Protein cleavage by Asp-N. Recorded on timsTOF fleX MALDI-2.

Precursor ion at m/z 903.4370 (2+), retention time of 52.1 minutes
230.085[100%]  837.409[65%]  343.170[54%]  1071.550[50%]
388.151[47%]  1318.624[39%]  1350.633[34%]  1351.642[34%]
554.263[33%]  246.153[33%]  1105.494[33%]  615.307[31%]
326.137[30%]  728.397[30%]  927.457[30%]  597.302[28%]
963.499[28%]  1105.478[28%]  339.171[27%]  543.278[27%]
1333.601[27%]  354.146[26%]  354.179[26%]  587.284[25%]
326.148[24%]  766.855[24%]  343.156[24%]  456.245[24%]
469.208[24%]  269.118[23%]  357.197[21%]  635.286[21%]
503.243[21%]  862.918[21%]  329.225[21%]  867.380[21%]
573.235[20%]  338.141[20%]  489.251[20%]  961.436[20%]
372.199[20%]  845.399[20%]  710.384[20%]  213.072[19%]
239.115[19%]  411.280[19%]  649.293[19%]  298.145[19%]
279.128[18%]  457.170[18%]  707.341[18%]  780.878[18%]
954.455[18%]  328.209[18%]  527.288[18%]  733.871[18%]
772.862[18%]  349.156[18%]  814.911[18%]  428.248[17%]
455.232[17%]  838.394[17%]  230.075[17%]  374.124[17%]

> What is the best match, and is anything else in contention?
DGGLLSGNEKVTM[+15.9949]QNLN
Probability: 0.99
Other possibilities: none close

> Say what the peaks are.
b3 230.075, b4 343.156, a5 428.248, b5 456.245, b6 543.278, y5 635.286, b15²⁺ 780.878, b16²⁺ 837.409, b10-NH3 954.455, y8 963.499, b13 1318.624, y12-NH3 1333.601, y12 1350.633, y12 13C 1351.642

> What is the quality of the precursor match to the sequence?
Compared with the calculated m/z (903.4385), the error amounts to -1.7 ppm.

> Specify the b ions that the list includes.
b3, b4, b5, b6, b13, b15 and b16.

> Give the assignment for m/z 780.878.
m/z 780.878 represents b15²⁺, namely the first 15 residues (DGGLLSGNEKVTMQN), charge 2+.

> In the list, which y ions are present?
y5, y8 and y12.